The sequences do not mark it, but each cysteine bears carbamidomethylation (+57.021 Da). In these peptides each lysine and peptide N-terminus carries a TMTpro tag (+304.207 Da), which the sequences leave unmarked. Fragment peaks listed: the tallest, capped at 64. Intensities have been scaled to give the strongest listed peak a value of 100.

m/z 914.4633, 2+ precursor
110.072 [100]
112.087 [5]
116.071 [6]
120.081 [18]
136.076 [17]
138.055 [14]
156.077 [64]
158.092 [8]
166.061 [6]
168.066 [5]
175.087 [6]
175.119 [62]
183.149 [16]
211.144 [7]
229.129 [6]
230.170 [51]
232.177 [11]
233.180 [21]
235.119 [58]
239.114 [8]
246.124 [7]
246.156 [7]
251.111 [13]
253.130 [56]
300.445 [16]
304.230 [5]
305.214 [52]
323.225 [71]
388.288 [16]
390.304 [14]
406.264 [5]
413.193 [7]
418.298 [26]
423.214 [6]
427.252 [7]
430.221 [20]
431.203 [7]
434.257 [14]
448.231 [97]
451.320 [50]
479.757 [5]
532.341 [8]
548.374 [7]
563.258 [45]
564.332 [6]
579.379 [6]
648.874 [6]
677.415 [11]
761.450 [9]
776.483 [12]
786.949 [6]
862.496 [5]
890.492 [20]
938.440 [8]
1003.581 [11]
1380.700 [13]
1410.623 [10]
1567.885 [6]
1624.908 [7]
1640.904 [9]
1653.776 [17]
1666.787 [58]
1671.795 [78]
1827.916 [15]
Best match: LNTQEIFDDW(ox)AR (good)
PTMs: oxidation on W10
Chemical formula: C75[13C]7H123N19[15N]2O26
Theoretical neutral mass: 1826.9124 Da
Precursor error: -0.2 ppm
Protein: Cytoplasmic dynein 1 heavy chain 1 (DYNC1H1, Q14204)
Protein positions: 693-704
Taxon: Homo sapiens
Order not shown by the fragments: T3-Q4, F7-D8
Peak identities: imm(R-17) 112.087, imm(F) 120.081, y1-17 158.092, y1 175.119, y2-17 229.129, y2 246.156, tag ion 305.214, a1 390.304, b1 418.298, y3-18 430.221, y3-17 431.203, y3 448.231, b2 532.341, y4 563.258, b4 761.450, a5 862.496, b5 890.492, y7 938.440, b6 1003.581, b9 1380.700, y11 1410.623, precursor 1827.916

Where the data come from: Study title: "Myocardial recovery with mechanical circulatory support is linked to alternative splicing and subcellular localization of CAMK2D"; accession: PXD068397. The sample was sourced from Homo sapiens. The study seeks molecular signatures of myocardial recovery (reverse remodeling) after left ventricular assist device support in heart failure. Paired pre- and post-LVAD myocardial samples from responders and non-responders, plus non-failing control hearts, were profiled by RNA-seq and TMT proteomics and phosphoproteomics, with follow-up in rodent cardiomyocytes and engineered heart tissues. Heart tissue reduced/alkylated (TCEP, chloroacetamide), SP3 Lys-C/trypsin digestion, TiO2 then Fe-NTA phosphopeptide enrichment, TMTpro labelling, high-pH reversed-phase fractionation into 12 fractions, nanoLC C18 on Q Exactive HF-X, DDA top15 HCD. The proteins had been digested by trypsin. Data were collected on Q Exactive HF-X. The peak lists were processed by MaxQuant, which moves fragments of known charge to their 1+ m/z.